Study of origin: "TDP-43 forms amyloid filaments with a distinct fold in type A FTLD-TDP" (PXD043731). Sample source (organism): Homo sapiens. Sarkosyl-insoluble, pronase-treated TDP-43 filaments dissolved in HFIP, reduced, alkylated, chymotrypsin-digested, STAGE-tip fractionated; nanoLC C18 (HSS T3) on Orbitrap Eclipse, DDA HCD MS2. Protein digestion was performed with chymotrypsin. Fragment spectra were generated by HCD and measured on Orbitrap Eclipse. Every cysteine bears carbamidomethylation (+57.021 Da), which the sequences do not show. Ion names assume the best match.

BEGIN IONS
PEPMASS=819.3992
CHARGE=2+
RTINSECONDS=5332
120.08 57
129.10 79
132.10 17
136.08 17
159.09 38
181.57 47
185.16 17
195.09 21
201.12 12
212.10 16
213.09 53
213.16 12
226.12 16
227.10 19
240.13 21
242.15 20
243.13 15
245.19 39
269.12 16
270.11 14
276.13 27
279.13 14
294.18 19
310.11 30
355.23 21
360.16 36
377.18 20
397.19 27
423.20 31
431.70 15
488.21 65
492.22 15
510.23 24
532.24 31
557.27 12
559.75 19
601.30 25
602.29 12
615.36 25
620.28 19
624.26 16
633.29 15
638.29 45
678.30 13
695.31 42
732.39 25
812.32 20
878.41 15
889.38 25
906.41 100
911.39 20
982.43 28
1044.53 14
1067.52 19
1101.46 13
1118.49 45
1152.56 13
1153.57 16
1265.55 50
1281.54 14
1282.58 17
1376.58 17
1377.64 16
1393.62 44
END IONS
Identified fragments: imm F 120.08, y1+ 132.10, b2+ 195.09, int. LS 201.12, int. PN 212.10, int. PD 213.09, int. QL 242.15, y2+ 245.19, int. GPN 269.12, int. FQ 276.13, b3+ 310.11, y3-H2O+ 355.23, int. PDF 360.16, b4+ 423.20, int. PDFQ 488.21, b5-H2O+ 492.22, b5+ 510.23, b11++ 559.75, int. PDFQL 601.30, b6-H2O+ 620.28, b12++ 633.29, b6+ 638.29, b7+ 695.31, y6+ 732.39, a9+ 878.41, b9-NH3+ 889.38, b9+ 906.41, b11-NH3+ 1101.46, b11+ 1118.49, b12+ 1265.55, b13-NH3+ 1376.58, b13+ 1393.62
Leading candidate: GHDLSQGPNPDFQLL, probability 99%
Share of listed intensity explained: 60%; Backbone bonds with an ion: 11 of 14; Protein: Pyridoxal phosphate homeostasis protein (PLPBP, O94903); Species: Homo sapiens; Observed mass: 1636.784 Da; Order taken from the database: G1-H2, P8-N9, P10-D11